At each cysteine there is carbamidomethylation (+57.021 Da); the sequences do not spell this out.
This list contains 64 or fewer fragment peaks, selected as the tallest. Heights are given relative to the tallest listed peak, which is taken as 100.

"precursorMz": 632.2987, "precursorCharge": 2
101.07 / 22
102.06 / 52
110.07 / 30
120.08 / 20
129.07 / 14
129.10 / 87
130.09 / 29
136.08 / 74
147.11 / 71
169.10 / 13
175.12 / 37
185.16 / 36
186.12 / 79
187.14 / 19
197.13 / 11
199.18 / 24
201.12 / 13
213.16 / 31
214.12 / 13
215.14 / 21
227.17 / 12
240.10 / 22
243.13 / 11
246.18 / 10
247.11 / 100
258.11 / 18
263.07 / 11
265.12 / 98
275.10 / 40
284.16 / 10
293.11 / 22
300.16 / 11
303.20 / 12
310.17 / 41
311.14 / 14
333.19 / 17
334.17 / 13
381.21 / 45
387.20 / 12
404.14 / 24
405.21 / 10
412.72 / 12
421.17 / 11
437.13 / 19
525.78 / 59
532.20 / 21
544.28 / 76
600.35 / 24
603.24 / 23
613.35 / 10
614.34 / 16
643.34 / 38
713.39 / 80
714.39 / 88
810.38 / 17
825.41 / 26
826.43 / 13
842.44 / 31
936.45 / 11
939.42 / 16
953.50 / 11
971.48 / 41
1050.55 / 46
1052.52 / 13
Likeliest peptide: EYEQAVYAYK
Match confidence: confident
Other contenders: n/a
Modifications: none | Formula: C59H82N12O19 | Calculated monoisotopic mass: 1262.5819 Da | Mass error: +0.7 ppm | Cleavages seen: 8 of 9 | Residues whose order the peaks leave open: E1-Y2
What each peak is:
101.07 / 22 [immonium Q]
102.06 / 52 [a1+]
110.07 / 30 [?]
120.08 / 20 [?]
129.07 / 14 [?]
129.10 / 87 [y1-H2O+]
130.09 / 29 [y1-NH3+]
136.08 / 74 [immonium Y]
147.11 / 71 [y1+]
169.10 / 13 [?]
175.12 / 37 [?]
185.16 / 36 [?]
186.12 / 79 [?]
187.14 / 19 [?]
197.13 / 11 [?]
199.18 / 24 [?]
201.12 / 13 [?]
213.16 / 31 [?]
214.12 / 13 [?]
215.14 / 21 [?]
227.17 / 12 [?]
240.10 / 22 [int. EQ-H2O]
243.13 / 11 [?]
246.18 / 10 [?]
247.11 / 100 [?]
258.11 / 18 [int. EQ]
263.07 / 11 [?]
265.12 / 98 [a2+]
275.10 / 40 [b2-H2O+]
284.16 / 10 [?]
293.11 / 22 [b2+]
300.16 / 11 [?]
303.20 / 12 [?]
310.17 / 41 [y2+]
311.14 / 14 [?]
333.19 / 17 [?]
334.17 / 13 [int. AVY]
381.21 / 45 [y3+]
387.20 / 12 [?]
404.14 / 24 [b3-H2O+]
405.21 / 10 [int. AVYA]
412.72 / 12 [?]
421.17 / 11 [int. YEQ]
437.13 / 19 [?]
525.78 / 59 [?]
532.20 / 21 [b4-H2O+]
544.28 / 76 [y4+]
600.35 / 24 [?]
603.24 / 23 [b5-H2O+]
613.35 / 10 [?]
614.34 / 16 [?]
643.34 / 38 [y5+]
713.39 / 80 [?]
714.39 / 88 [y6+]
810.38 / 17 [?]
825.41 / 26 [y7-NH3+]
826.43 / 13 [?]
842.44 / 31 [y7+]
936.45 / 11 [?]
939.42 / 16 [?]
953.50 / 11 [?]
971.48 / 41 [y8+]
1050.55 / 46 [?]
1052.52 / 13 [?]

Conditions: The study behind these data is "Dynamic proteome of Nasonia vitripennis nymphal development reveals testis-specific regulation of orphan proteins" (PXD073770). Species sampled: Nasonia vitripennis. For digestion, trypsin was used. MS used: Q Exactive HF.